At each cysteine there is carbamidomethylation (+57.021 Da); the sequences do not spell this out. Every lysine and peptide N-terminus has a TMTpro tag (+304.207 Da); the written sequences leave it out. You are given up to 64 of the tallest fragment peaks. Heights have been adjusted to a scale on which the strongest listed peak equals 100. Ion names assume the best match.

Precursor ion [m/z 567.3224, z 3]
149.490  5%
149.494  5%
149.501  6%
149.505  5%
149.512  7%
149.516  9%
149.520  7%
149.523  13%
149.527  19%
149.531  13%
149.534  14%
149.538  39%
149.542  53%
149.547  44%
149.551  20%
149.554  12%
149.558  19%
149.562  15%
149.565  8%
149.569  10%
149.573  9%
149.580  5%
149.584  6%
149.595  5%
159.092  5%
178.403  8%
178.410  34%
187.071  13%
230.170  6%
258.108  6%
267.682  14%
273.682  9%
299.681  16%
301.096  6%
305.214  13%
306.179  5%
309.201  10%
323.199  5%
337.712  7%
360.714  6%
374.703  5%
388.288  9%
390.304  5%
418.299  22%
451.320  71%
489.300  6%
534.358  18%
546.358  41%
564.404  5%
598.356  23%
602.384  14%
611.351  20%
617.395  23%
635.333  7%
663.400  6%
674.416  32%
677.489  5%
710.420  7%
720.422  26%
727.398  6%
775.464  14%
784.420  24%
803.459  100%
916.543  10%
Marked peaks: 451.320 (y1+); 598.356 (y2+); 299.681 (y2++); 727.398 (y3+); 784.420 (y4+); 418.299 (b1+); 546.358 (b2+); 617.395 (b3+); 674.416 (b4+); 803.459 (b5+); 916.543 (b6+); 534.358 (y2-CH4SO+); 267.682 (y2-CH4SO++); 663.400 (y3-CH4SO+); 720.422 (y4-CH4SO+); 390.304 (a1+); 775.464 (a5+); 258.108 (int AGE); 305.214 (tag ion)
Top candidate: IQAGEIGEM(+15.99)K - confident, 99%
Modifications: oxidation on M9; Monoisotopic mass: 1698.9472 Da; Precursor mass error: -1.0 ppm; Intensity explained: 46%; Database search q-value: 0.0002; Observed mass: 1698.945 Da

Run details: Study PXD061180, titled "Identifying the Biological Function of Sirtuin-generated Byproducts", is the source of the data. The sample derives from Homo sapiens. Experimental condition: strain: HCT116; material: cell lysate; extract: soluble fraction after 48-58 °C heat gradient; multiplexed treatments: water control, O-acetyl-ADP-ribose, ADP-ribose, nicotinamide, NAD, AMP (1 mM each). Proteolysis was carried out with trypsin. Acquired on Orbitrap Fusion Lumos with HCD.